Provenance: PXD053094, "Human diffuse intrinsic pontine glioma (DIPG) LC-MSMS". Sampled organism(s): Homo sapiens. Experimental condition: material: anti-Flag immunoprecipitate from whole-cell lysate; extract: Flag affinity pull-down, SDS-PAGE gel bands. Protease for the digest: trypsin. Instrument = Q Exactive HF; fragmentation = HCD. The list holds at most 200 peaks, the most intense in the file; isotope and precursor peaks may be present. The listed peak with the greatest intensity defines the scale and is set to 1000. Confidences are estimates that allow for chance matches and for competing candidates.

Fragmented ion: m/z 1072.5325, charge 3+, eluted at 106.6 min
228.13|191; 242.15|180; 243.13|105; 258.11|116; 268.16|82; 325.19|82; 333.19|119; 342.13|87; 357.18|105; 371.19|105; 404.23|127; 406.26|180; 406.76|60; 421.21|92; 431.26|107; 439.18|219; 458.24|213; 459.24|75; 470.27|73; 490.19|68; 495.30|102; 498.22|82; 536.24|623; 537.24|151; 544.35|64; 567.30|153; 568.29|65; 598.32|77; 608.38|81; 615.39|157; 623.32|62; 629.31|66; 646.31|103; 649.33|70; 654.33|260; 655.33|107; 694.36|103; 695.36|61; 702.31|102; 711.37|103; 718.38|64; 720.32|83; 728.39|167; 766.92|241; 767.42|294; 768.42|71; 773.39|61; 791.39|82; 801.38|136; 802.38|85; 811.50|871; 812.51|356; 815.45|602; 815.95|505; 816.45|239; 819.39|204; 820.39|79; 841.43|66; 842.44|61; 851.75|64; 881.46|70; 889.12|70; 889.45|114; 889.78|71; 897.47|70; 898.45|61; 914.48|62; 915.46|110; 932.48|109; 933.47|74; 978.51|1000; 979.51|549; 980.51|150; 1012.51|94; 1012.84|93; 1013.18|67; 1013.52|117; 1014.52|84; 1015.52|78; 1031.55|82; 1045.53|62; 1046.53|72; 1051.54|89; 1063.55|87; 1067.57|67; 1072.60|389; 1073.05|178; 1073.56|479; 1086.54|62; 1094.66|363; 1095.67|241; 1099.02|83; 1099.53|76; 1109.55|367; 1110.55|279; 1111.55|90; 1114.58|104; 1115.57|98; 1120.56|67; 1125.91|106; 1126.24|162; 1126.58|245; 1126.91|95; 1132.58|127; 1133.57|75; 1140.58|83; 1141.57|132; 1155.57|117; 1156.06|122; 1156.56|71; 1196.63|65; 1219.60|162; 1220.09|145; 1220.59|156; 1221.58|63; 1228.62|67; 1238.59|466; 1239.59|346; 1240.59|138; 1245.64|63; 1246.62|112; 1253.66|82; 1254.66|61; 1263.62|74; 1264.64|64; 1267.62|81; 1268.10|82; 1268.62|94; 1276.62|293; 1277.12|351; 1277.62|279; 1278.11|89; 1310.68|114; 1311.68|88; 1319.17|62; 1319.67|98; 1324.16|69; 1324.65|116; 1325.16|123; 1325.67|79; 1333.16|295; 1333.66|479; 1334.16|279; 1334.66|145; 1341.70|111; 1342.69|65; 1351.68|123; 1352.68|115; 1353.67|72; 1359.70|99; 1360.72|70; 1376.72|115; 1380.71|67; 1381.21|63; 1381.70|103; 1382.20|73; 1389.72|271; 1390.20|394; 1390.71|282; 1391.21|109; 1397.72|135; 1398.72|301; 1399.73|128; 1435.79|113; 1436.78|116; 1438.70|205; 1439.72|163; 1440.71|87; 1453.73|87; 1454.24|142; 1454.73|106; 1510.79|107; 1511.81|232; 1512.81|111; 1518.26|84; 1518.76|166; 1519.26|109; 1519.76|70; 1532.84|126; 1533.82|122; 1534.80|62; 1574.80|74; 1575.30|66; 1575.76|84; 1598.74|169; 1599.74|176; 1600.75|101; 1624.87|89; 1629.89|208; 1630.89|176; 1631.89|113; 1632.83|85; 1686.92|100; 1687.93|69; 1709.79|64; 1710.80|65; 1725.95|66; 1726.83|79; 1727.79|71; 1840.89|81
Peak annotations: 333.19: y_2 +WK, 404.23: y_3 +A, 567.30: y_4 +Y, 654.33: y_5 +S, 767.42: y_6 +I, 881.46: y_7 +N, 978.51: y_8 +P, 1109.55: y_9 +M, 1238.59: y_10 +E, 1351.68: y_11 +I, 1438.70: y_12 +S, 1598.74: y_13 +C(+57.02), 728.39: b_7, 932.48: b_9 +GF, 1031.55: b_10 +V, 1132.58: b_11 +T, 1263.62: b_12 +M, 1376.72: b_13 +I, 1221.58: y_10-NH3, 1709.79: y_14-NH3, 711.37: b_7-NH3, 914.48: b_9-H2O, 915.46: b_9-NH3, 1114.58: b_11-H2O, 1115.57: b_11-NH3, 1245.64: b_12-H2O, 1246.62: b_12-NH3, 1359.70: b_13-NH3, 325.19: int(PNI), 568.29: y_4 13C, 655.33: y_5 13C, 768.42: y_6 13C, 979.51: y_8 13C, 980.51: y_8 13C2, 1110.55: y_9 13C, 1111.55: y_9 13C2, 1239.59: y_10 13C, 1240.59: y_10 13C2, 1352.68: y_11 13C, 1353.67: y_11 13C2, 1599.74: y_13 13C, 1600.75: y_13 13C2, 1710.80: y_14-NH3 13C
Peptide candidates:
- SLINSNVGFVTMILQC(+57.02)SIEMPNISYAWK [99%]
PTMs: carbamidomethylation on C16; Theoretical neutral mass: 3214.5865 Da; Mass error: -3.4 ppm; Explained intensity: 25%; Bonds covered: 18 of 27; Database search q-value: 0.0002; Protein: Nucleolar RNA helicase 2 (DDX21, Q9NR30); Organism: Homo sapiens; Neutral mass: 3214.576 Da; Order taken from the database: S1-V7, G8-F9, L14-Q15, W27-K28